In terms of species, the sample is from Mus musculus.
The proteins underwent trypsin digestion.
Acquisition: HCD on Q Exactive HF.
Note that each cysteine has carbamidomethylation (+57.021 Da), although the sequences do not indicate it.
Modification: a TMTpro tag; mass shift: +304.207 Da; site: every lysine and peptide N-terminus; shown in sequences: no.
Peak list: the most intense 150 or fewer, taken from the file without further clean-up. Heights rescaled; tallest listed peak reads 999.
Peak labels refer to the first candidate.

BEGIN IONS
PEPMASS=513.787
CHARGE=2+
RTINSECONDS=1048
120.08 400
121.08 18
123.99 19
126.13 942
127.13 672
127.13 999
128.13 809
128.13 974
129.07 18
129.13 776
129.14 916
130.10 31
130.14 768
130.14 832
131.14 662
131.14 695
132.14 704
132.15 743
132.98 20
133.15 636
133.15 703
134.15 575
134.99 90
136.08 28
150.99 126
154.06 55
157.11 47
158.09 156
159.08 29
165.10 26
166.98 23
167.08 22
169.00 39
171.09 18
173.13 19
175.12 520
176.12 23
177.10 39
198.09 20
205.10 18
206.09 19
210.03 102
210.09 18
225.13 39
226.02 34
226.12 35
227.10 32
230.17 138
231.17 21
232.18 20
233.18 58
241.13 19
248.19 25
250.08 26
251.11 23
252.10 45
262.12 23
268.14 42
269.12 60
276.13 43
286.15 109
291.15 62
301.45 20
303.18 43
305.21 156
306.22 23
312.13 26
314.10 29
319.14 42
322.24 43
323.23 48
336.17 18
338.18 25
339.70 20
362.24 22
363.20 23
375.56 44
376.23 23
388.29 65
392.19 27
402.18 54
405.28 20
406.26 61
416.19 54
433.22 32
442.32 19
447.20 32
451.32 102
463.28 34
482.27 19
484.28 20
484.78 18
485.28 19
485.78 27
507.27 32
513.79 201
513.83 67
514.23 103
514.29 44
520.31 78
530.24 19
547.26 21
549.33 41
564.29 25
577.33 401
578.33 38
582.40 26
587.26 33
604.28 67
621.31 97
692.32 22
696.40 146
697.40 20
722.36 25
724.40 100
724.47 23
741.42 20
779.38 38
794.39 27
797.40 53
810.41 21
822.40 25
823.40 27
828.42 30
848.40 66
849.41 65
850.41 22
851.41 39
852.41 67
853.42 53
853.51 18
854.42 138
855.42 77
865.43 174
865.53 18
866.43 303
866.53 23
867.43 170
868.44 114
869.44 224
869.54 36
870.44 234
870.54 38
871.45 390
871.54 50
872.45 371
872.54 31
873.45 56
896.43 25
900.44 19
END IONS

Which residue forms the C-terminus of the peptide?
Arginine (R).

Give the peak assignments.
127.13	reporter
128.13	reporter
126.13	reporter
129.14	reporter
130.14	reporter
128.13	reporter
129.13	reporter
130.14	reporter
132.15	reporter
132.14	reporter
133.15	reporter
131.14	reporter
127.13	reporter
131.14	reporter
133.15	reporter
134.15	reporter
175.12	y1
577.33	b4
120.08	Imm-F
513.79	precursor(2+)
158.09	y1-NH3
305.21	whole tag
696.40	a5
286.15	y2-NH3
724.40	b5
621.31	y6
520.31	b3
604.28	y6-NH3
406.26	b1
157.11	y1-H2O
514.29	precursor(2+) iso1
303.18	y2
319.14	int(GGGF)
549.33	a4
578.33	b4 iso1
463.28	b2
433.22	y3-NH3
507.27	y4
564.29	y5
262.12	int(GGF)
306.22	whole tag iso1
176.12	y1 iso1
547.26	y5-NH3
697.40	a5 iso1
121.08	Imm-F iso1

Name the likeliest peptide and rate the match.
TGGGFQR
How sure: very high
Competing matches: none

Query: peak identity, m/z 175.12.
The peak at m/z 175.12 is the ion y1, which here means the last residue (R), charge 1+.